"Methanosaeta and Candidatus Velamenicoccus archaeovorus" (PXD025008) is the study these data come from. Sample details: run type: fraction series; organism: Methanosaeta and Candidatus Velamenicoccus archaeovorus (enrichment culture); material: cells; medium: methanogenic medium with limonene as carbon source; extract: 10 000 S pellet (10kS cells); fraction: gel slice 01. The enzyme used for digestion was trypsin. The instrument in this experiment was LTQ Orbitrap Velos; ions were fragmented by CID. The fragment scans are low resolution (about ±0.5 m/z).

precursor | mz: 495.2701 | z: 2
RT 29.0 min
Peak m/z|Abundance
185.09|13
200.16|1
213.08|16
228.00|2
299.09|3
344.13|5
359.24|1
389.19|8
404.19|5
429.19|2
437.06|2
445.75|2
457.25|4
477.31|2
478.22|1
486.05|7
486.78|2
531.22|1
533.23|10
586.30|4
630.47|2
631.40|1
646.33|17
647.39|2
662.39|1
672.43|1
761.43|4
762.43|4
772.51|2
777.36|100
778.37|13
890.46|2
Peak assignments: 404.19 y4+ | 533.23 y5+ | 646.33 y6+ | 777.36 y7+ | 389.19 y7++ | 445.75 y8++ | 213.08 b2+ | 344.13 b3+ | 457.25 b4+ | 586.30 b5+ | 185.09 a2+ | 647.39 y6+ M+1 | 778.37 y7+ M+1
Peptide call: VIMIEGEAK
Assignment confidence: 0.99
Elemental formula: C43H76N10O14S
Intensity explained: 83%
Bond coverage: 5 of 8
Precursor neutral mass: 988.526 Da
Residues whose order the peaks leave open: G6-K9